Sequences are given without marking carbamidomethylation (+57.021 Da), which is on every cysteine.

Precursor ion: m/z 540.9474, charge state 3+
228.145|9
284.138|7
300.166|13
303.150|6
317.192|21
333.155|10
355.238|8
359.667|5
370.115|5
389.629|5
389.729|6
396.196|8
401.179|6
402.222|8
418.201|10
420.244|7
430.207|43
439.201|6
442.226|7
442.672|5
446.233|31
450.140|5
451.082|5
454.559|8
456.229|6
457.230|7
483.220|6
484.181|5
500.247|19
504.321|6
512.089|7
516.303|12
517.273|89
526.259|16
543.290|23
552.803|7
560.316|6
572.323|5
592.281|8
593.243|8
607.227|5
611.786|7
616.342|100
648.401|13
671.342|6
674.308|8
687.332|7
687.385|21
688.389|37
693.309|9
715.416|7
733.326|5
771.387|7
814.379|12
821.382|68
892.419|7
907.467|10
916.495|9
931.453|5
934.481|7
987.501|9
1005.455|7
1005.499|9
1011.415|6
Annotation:
317.192 y3 +AAR
446.233 y4 +E
517.273 y5 +A
616.342 y6 +V
687.385 y7 +A
430.207 b4
543.290 b5 +I
821.382 b7 +YD
934.481 b8 +L
1005.499 b9 +A
228.145 y2-H2O
300.166 y3-NH3
500.247 y5-NH3
284.138 b3-H2O
526.259 b5-NH3
987.501 b9-H2O
333.155 int FGQ
Candidates, best first:
#1 PFGQIYDLAVAEAAR	99%
Modifications: none | Calculated mass: 1619.8308 Da | Precursor error: -6.4 ppm | Share of listed intensity explained: 58% | Backbone bonds with an ion: 8 of 14 | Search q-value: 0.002 | From protein: HAD superfamily sugar phosphatase (CCNA_00742, A0A0H3C7P2) | Location: 196-210 | Organism: Caulobacter vibrioides | Observed mass: 1619.820 Da | Residues whose order the peaks leave open: P1-Q4, Y6-D7, A13-R15

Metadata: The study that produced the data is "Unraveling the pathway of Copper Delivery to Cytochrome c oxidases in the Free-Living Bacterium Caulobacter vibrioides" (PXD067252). Species of origin: Caulobacter vibrioides NA1000. The sample: strain: NA1000; material: whole cells. Protein digestion was performed with trypsin. MS used: timsTOF Pro.